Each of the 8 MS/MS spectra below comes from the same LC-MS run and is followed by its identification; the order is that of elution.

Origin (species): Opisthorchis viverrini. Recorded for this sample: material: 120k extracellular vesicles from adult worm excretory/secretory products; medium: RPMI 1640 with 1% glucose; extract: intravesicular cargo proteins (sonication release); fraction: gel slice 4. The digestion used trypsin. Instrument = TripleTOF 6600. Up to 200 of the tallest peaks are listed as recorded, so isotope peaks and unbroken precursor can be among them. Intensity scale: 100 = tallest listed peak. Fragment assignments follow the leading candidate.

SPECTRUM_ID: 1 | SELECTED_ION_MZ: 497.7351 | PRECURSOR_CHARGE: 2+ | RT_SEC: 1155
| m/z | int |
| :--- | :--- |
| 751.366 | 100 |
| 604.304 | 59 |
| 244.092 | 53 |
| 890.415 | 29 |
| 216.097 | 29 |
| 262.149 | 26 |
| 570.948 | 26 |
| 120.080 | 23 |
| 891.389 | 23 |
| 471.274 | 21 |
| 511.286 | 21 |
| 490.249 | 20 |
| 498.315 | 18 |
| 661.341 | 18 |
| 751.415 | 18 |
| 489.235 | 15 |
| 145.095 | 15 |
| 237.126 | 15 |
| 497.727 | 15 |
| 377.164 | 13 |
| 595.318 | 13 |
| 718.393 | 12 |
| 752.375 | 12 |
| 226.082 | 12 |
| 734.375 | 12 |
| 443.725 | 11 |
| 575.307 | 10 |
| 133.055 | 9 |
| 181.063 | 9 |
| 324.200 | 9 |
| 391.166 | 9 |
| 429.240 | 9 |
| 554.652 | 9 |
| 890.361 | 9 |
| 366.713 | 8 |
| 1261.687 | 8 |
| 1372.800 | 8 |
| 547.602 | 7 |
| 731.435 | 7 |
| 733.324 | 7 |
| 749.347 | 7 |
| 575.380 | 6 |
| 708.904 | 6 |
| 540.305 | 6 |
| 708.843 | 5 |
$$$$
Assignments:
mz,ion
262.149,y2 +SR
377.164,y3 +D
490.249,y4 +L
604.304,y5 +N
751.366,y6 +F
244.092,b2 +NE
391.166,b3 +F
733.324,b6 +NLD
237.126,y4-17^2
734.375,y6-17
226.082,b2-18
216.097,a2
489.235,prec-17^2
497.727,prec^2
120.080,imm(F)
752.375,y6 13C
ID: NEFNLDSR
Confidence: confident
Monoisotopic mass: 993.4516 Da | Precursor mass error: +4.1 ppm | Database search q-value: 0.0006 | Stretches of unproven order: N1-E2, S7-R8

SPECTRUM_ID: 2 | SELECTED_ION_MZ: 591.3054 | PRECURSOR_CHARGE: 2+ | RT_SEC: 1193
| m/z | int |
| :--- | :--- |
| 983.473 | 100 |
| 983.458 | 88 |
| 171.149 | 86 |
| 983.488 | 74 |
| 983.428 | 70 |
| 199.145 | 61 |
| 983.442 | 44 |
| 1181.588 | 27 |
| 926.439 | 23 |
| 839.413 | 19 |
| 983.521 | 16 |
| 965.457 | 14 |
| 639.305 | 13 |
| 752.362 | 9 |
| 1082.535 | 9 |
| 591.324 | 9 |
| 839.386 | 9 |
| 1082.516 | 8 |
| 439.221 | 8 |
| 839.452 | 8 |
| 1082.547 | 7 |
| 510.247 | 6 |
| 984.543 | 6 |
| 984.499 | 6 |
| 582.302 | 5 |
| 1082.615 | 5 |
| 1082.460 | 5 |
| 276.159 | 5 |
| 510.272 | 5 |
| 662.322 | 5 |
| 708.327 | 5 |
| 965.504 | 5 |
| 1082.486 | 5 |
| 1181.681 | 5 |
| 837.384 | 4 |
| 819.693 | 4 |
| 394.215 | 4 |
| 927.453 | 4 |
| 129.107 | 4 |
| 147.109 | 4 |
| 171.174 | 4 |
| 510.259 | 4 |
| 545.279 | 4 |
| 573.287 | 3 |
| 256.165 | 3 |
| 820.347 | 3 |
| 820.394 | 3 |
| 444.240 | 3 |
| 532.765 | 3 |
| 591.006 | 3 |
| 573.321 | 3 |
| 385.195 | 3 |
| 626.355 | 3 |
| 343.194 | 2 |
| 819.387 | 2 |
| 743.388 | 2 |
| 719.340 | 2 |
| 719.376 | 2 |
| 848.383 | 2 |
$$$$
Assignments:
mz,ion
147.109,y1 +K
276.159,y2 +E
439.221,y3 +Y
510.259,y4 +A
639.305,y5 +E
752.362,y6 +L
839.413,y7 +S
926.439,y8 +S
983.473,y9 +G
1082.535,y10 +V
199.145,b2 +VV
256.165,b3 +G
343.194,b4 +S
743.388,b8
965.457,y9-18
532.765,y10-18^2
171.149,a2
582.302,prec-18^2
1181.588,prec
927.453,y8 13C
ID: VVGSSLEAYEK
Confidence: confident
Monoisotopic mass: 1180.5976 Da | Precursor mass error: -1.1 ppm | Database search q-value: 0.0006 | Stretches of unproven order: none

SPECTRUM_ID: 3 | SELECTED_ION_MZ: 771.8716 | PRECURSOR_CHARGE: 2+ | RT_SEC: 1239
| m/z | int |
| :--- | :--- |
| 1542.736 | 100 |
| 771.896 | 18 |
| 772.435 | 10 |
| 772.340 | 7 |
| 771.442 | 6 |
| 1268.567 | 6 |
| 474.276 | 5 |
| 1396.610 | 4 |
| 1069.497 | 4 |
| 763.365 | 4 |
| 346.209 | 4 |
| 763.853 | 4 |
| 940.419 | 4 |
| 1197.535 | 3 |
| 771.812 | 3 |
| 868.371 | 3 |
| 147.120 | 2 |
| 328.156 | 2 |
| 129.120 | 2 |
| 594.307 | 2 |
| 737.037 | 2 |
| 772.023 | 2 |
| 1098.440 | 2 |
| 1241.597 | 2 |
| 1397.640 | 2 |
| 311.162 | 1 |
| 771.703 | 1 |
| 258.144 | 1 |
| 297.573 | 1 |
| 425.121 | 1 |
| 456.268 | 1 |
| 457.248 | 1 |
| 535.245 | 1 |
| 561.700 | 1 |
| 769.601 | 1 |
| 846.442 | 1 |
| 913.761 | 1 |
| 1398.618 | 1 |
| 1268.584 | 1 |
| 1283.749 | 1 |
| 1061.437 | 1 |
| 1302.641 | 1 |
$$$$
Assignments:
mz,ion
346.209,y3 +AQK
474.276,y4 +Q
594.307,y10^2
1302.641,y11 +D
940.419,b8
1069.497,b9 +E
535.245,b9^2
1197.535,b10 +Q
1268.567,b11 +A
1396.610,b12 +Q
258.144,y2-17
457.248,y4-17
425.121,b4-18
763.365,prec-17^2
1542.736,prec
328.156,int(QAQ)
ID: (pyro)-QEDSIDRIEQAQK
Confidence: confident
Monoisotopic mass: 1541.7322 Da | Precursor mass error: -2.3 ppm | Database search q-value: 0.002 | Stretches of unproven order: Q1-E2, S4-I8

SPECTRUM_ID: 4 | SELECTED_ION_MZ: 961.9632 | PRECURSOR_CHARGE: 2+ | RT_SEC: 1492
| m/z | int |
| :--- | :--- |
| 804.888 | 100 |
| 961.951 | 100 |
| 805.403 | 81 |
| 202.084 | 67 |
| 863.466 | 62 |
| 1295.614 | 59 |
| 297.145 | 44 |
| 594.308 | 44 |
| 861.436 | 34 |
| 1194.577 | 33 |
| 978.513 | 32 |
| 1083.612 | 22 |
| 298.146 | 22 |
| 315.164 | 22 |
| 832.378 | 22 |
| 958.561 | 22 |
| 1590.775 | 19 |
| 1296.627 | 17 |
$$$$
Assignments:
mz,ion
594.308,y4
863.466,y7 +GLV
978.513,y8 +D
1194.577,y10 +TD
1295.614,y11 +T
804.888,y14^2 +PSE
861.436,y15^2 +L
202.084,b2 +NS
315.164,b3 +L
1590.775,y14-18
297.145,b3-18
1296.627,y11 13C
ID: NSLPSETTDDGLVFYHK
Confidence: probable
Monoisotopic mass: 1921.9058 Da | Precursor mass error: +3.2 ppm | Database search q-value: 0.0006 | Protein: 14-3-3 domain-containing protein (T265_06616, A0A074ZFH9) | Stretches of unproven order: N1-S2, P4-E6, T8-D9, G11-V13, F14-K17

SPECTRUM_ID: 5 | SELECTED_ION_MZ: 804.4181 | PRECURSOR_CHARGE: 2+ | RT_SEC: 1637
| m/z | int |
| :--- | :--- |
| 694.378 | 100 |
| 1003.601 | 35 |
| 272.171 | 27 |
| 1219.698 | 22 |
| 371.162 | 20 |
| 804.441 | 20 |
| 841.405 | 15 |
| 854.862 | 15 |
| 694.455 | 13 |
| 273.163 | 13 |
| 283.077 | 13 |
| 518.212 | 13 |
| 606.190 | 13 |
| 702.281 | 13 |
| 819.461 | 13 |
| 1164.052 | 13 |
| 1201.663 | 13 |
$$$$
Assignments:
mz,ion
272.171,y2 +PR
694.378,y6
1003.601,y9 +PLV
1219.698,y11 +ES
518.212,b5
702.281,b7 +SP
1201.663,y11-18
371.162,b4-18
ID: SDSVESPLVPPIDPR
Confidence: probable
Monoisotopic mass: 1606.8203 Da | Precursor mass error: +0.9 ppm | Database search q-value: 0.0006 | Protein: UBA domain-containing protein (T265_13348, A0A074ZQ66) | Stretches of unproven order: S1-V4, L8-V9, P10-D13, P14-R15

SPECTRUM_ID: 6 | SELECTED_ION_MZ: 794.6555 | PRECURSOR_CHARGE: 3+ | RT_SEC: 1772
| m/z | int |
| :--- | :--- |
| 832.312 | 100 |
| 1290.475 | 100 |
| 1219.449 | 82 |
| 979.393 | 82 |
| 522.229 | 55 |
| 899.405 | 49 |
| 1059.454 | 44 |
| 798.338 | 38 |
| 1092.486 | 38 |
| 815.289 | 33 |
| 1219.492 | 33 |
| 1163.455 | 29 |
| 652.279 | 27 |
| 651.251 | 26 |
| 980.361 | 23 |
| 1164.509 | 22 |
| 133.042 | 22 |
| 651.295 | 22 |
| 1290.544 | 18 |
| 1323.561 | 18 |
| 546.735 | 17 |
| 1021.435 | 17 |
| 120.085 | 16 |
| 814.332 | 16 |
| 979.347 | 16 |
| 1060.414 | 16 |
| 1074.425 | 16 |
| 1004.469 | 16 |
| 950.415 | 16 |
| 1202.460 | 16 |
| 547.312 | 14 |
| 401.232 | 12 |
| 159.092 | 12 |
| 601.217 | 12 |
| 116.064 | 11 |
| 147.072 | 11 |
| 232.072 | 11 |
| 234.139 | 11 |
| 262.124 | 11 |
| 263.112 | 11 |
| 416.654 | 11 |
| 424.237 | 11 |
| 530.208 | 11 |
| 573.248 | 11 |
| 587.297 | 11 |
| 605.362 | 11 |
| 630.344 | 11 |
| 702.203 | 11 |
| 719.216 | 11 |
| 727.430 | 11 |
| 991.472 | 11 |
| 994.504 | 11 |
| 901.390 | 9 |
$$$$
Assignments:
mz,ion
234.139,y2 +SK
522.229,y5 +AGC(cam)
651.295,y6 +E
798.338,y7 +F
899.405,y8 +T
1059.454,y9 +C(cam)
530.208,y9^2
1219.449,y10 +C(cam)
1290.475,y11 +A
719.216,b6
832.312,b7 +L
979.393,b8 +F
1092.486,b9 +I
1163.455,b10 +A
1323.561,b11 +C(cam)
1202.460,y10-17
601.217,y10-18^2
702.203,b6-17
814.332,b7-18
815.289,b7-17
1074.425,b9-18
232.072,int(AC(cam))
133.042,imm(C(cam))
ID: QEDC(cam)GELFIAC(cam)C(cam)TFEAGC(cam)SK
Confidence: confident
Monoisotopic mass: 2380.9432 Da | Precursor mass error: +0.6 ppm | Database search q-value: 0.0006 | Stretches of unproven order: Q1-E6, A16-C18, S19-K20

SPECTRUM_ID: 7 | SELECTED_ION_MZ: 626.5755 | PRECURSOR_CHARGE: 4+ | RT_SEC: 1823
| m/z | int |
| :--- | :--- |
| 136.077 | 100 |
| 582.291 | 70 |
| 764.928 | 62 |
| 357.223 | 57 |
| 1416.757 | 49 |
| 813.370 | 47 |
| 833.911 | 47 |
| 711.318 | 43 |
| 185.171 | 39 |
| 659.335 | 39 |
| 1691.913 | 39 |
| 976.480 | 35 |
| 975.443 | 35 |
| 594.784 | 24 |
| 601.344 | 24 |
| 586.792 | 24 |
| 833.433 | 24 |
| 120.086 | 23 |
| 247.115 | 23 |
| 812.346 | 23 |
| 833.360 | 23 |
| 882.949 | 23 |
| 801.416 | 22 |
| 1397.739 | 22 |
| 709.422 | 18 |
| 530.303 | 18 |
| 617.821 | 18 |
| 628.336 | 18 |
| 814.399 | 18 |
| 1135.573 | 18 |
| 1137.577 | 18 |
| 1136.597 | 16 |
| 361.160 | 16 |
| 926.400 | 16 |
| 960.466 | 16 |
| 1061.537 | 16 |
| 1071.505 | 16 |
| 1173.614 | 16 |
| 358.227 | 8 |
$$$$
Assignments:
mz,ion
582.291,y5
975.443,y8 +YTE
833.911,y14^2
601.344,b11^2
764.928,b14^2 +DVL
1691.913,b15 +Y
1071.505,y9-17
1397.739,b13-18
136.077,imm(Y)
ID: DKIPGLVNHNLDVLYTEYSANK
Confidence: probable
Monoisotopic mass: 2502.2755 Da | Precursor mass error: -1.0 ppm | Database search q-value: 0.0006 | Protein: Tetraspanin (T265_10204, A0A074Z349) | Stretches of unproven order: D1-N8, H9-L11, D12-L14, T16-E17, Y18-K22

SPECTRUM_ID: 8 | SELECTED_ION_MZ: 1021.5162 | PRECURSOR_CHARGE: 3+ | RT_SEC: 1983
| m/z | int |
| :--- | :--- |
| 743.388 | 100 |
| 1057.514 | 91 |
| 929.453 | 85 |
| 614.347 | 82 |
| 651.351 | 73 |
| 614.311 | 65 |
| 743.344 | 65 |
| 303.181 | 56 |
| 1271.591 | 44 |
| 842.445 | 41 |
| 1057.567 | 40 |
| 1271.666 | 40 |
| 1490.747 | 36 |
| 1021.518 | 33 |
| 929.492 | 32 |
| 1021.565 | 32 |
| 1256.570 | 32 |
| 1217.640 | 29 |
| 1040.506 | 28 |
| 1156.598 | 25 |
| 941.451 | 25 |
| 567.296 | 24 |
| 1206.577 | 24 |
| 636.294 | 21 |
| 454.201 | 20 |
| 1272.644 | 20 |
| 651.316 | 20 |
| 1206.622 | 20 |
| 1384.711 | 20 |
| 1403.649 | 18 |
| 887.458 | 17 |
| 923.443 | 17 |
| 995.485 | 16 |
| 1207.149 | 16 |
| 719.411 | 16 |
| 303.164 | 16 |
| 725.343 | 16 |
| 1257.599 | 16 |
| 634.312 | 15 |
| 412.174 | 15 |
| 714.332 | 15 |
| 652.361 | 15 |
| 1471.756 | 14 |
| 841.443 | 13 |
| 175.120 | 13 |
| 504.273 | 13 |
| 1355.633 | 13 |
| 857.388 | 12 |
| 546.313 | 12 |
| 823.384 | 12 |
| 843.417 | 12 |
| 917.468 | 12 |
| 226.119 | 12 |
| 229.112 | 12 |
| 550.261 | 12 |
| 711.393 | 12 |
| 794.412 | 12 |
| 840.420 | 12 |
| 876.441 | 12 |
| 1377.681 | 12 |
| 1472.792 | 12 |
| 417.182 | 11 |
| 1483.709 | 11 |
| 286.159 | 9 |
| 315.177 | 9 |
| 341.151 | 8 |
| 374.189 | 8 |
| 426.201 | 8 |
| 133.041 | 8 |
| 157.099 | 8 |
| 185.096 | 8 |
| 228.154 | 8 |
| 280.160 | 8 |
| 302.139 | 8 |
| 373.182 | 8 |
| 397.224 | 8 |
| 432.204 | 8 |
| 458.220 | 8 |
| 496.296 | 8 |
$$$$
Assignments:
mz,ion
175.120,y1 +R
303.181,y2 +Q
614.311,y5 +PVD
743.388,y6 +E
842.445,y7 +V
929.453,y8 +S
1057.514,y9 +Q
1156.598,y10 +V
1271.591,y11 +D
636.294,y11^2
1384.711,y12 +I
1471.756,y13 +S
843.417,y15^2 +IT
923.443,y16^2 +C(cam)
1206.577,y21^2
504.273,b4
651.351,b5 +F
876.441,b7 +PQ
1217.640,b10 +NNL
1377.681,b11 +C(cam)
1490.747,b12 +I
286.159,y2-17
725.343,y6-18
1040.506,y9-17
226.119,b2-18
373.182,b3-18
634.312,b5-17
1472.792,b12-18
887.458,b15-18^2
1021.518,prec^3
454.201,int(PQNN)
567.296,int(PQNNL)
133.041,imm(C(cam))
652.361,b5 13C
ID: DKFLFPQNNLC(cam)ITSIDVQSVEPVDQR
Confidence: confident
Monoisotopic mass: 3061.5179 Da | Precursor mass error: +2.9 ppm | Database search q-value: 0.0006 | Protein: Major vault protein shoulder domain-containing protein (T265_16295, A0A074Z472) | Stretches of unproven order: D1-L4, P6-Q7, N8-L10, P22-D24